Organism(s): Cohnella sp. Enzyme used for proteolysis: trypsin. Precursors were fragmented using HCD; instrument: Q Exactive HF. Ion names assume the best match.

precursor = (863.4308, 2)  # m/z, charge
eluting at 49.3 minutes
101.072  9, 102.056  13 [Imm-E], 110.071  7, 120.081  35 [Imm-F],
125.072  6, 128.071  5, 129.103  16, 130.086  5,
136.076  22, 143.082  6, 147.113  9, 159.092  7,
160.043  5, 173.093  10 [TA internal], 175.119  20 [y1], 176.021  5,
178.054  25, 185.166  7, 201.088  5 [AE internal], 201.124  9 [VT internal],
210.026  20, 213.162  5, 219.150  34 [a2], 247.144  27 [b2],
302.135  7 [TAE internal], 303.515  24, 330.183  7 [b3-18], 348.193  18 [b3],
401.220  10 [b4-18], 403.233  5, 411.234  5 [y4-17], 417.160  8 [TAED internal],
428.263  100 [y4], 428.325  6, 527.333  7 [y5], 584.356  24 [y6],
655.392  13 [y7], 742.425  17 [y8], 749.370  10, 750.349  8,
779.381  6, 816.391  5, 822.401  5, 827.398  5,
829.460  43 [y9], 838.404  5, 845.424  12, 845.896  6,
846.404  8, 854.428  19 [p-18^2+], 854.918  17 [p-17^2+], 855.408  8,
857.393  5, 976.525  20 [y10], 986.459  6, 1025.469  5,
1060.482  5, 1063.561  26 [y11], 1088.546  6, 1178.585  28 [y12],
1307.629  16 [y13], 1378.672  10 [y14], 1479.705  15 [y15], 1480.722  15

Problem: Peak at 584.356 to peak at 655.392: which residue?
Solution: The gap amounts to 71.036; the matching residue is alanine (A) at residue mass 71.037.

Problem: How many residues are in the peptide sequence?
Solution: Length: 17 residues.

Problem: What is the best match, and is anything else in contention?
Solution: FVTAEDSFSSAGVPGVR [99%]

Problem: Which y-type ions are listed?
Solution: y1, y4, y5, y6, y7, y8, y9, y10, y11, y12, y13, y14 and y15.